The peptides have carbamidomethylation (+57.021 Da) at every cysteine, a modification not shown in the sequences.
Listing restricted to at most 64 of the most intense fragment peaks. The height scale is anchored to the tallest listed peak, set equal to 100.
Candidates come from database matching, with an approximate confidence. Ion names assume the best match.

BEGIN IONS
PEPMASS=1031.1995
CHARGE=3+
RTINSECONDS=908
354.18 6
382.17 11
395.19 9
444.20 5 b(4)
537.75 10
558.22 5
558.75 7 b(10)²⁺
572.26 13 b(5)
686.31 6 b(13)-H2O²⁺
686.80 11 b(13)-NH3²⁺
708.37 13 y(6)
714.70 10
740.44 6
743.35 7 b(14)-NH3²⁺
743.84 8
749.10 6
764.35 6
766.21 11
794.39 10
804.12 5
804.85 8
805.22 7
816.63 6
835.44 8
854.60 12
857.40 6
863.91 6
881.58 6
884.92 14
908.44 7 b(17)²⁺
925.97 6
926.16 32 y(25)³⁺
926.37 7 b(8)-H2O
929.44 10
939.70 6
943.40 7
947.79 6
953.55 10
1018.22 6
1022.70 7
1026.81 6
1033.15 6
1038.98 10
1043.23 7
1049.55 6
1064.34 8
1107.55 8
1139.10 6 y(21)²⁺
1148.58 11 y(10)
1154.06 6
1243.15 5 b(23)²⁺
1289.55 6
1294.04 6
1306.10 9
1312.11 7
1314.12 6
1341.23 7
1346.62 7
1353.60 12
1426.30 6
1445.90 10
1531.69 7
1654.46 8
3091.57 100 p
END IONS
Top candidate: DAEKQQDETAATTITVIKPTLETMETVK (prob. 0.90)
Chemical formula: C131H223N33O50S
Matched intensity: 38%
Bonds covered: 9 of 27
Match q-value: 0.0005
Protein's organism: Saccharomyces cerevisiae
Observed mass: 3090.577 Da
Residues the ladder does not order: D1-E3, Q6-D7, E8-A10, A11-I17, P19-E22, M24-K28

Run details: The sample analysed here came from Saccharomyces cerevisiae. Sample conditions: genotype: wild type; method: TiO2 phospho enrichment, timsTOF Flex ddaPASEF. The sample was digested using trypsin.